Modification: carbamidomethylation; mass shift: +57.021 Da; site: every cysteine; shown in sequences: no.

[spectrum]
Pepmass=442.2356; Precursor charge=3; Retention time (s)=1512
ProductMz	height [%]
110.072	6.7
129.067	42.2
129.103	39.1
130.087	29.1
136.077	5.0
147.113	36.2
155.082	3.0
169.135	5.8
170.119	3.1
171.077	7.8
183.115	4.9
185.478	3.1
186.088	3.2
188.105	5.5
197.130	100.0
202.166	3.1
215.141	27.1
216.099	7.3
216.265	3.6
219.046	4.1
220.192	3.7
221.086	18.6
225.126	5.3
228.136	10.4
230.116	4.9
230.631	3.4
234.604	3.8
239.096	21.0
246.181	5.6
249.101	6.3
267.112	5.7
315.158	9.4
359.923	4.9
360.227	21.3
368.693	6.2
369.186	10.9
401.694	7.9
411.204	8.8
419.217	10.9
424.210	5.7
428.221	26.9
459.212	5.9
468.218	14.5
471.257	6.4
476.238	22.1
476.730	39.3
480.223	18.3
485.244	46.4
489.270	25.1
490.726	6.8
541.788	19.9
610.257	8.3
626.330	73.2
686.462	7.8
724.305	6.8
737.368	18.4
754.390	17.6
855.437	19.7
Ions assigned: 626.330 = y5 | 485.244 = y8 2+ | 476.730 = y8-NH3 2+ | 129.103 = y1-H2O | 147.113 = y1 | 130.087 = y1-NH3 | 215.141 = a2 | 428.221 = y7 2+ | 489.270 = y4 | 476.238 = y8-H2O 2+ | 360.227 = y3 | 541.788 = y9 2+ | 855.437 = y7 | 737.368 = y6-NH3 | 480.223 = internal HENV | 754.390 = y6 | 419.217 = y7-H2O 2+ | 369.186 = y6-NH3 2+ | 228.136 = internal IN | 216.099 = internal NT | 110.072 = immonium H | 471.257 = y4-H2O | 249.101 = internal HE-H2O | 368.693 = y6-H2O 2+ | 267.112 = internal HE | 246.181 = y2 | 188.105 = internal NT-CO | 225.126 = b2-H2O | 230.116 = internal TQ
Putative peptide: EIINTQHENVK [confident]
PTMs: none
Chemical formula: C56H93N17O20
Calculated monoisotopic mass: 1323.6783 Da
Error: +5.0 ppm
Matched intensity: 64%
Source protein: Glycerol-3-phosphate dehydrogenase [NAD(+)], cytoplasmic (GPD1, P21695)
Measured neutral mass: 1323.685 Da

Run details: Organism(s): Homo sapiens. Note that fragmentation was by HCD.